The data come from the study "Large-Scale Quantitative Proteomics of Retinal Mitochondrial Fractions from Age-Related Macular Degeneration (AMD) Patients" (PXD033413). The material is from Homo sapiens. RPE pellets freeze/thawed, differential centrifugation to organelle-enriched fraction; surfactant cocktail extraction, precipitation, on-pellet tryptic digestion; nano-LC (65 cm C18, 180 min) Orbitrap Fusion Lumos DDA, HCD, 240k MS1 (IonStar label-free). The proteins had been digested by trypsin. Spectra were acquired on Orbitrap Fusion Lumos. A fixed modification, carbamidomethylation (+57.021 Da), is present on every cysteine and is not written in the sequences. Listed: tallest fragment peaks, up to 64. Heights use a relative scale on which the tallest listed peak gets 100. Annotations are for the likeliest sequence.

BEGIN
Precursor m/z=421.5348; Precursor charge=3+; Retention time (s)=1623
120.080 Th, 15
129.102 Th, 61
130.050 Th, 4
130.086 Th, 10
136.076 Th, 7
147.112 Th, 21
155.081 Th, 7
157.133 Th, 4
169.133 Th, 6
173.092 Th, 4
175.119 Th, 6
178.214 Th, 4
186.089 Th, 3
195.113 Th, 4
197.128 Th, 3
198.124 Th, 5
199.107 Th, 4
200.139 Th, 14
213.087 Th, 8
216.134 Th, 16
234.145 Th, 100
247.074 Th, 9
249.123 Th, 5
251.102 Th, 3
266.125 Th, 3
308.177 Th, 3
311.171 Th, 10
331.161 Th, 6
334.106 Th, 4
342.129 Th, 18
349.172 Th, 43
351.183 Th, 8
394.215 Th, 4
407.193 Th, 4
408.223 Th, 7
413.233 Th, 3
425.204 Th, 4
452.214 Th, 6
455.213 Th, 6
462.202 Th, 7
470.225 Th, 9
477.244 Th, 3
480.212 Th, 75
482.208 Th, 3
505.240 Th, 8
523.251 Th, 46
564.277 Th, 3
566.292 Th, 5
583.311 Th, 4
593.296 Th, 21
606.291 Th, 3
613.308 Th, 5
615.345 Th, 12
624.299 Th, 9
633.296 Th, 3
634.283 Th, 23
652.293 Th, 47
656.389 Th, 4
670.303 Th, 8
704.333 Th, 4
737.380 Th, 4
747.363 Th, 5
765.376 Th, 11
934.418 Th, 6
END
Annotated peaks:
- y1-H2O, 129.102
- y1-NH3, 130.086
- y1, 147.112
- a2, 173.092
- internal AK, 200.139
- internal PD, 213.087
- y2-H2O, 216.134
- y2, 234.145
- internal MD, 247.074
- b3-H2O, 311.171
- y3-H2O, 331.161
- internal MDS, 334.106
- internal PDE, 342.129
- y3, 349.172
- b4-H2O, 408.223
- internal PDEL, 455.213
- y4-H2O, 462.202
- internal KPDE, 470.225
- y4, 480.212
- b5-H2O, 523.251
- y5, 593.296
- b6-H2O, 652.293
- b6, 670.303
- y6-H2O, 704.333
- b7-H2O, 765.376
- y8, 934.418
Best candidate: EAKPDELMDSK
Conf.: 0.98
Other contenders: -
Calculated monoisotopic mass: 1261.5860 Da
Share of listed intensity explained: 73%
Source protein: Vesicle-associated membrane protein-associated protein A (VAPA, Q9P0L0)
Location: 115-125
Precursor neutral mass: 1261.583 Da